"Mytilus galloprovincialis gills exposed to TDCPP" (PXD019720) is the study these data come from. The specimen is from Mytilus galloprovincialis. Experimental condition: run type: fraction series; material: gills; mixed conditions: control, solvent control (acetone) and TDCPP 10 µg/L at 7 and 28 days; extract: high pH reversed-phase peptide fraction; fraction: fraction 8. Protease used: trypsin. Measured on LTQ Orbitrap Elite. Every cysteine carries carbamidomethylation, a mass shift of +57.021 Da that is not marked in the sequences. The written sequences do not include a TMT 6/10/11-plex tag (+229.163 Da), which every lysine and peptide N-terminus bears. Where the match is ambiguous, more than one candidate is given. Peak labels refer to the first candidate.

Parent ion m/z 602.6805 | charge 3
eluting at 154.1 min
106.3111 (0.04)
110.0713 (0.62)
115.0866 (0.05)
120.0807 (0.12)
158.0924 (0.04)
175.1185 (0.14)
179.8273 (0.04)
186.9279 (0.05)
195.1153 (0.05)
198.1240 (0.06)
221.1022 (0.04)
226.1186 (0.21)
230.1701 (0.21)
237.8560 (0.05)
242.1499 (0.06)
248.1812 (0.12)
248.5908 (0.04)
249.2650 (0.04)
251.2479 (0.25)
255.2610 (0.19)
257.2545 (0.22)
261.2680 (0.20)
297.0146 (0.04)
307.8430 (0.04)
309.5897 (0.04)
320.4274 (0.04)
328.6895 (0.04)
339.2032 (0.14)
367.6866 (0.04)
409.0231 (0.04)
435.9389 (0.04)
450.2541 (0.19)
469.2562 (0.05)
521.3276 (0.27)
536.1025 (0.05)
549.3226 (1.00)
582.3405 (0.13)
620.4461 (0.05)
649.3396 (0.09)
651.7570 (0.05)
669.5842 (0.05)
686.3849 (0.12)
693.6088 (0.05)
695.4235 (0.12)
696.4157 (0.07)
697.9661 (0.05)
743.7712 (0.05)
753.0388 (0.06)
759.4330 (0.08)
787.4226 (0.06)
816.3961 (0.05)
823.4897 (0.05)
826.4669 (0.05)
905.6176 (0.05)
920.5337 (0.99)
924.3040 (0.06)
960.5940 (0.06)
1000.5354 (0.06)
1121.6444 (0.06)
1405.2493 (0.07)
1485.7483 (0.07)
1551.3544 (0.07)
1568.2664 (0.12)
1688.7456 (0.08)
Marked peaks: 175.1185 = y1 +R, 469.2562 = y3 +FF, 582.3405 = y4 +I, 695.4235 = y5 +L, 823.4897 = y6 +Q, 920.5337 = y7 +P, 450.2541 = b2 +YG, 549.3226 = b3 +V, 686.3849 = b4 +H, 787.4226 = b5 +T, 158.0924 = y1-NH3, 521.3276 = a3, 759.4330 = a5, 198.1240 = int PQ-CO, 226.1186 = int PQ, 242.1499 = int QL, 339.2032 = int PQL, 110.0713 = H immonium, 120.0807 = F immonium, 230.1701 = cleaved tag
What it could be:
* YGVHTVPQLIFFR - 0.99
Molecular formula: C85[13C]4H133N20[15N]O19; Calculated mass: 1805.0191 Da; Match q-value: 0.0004; Stretches of unproven order: Y1-G2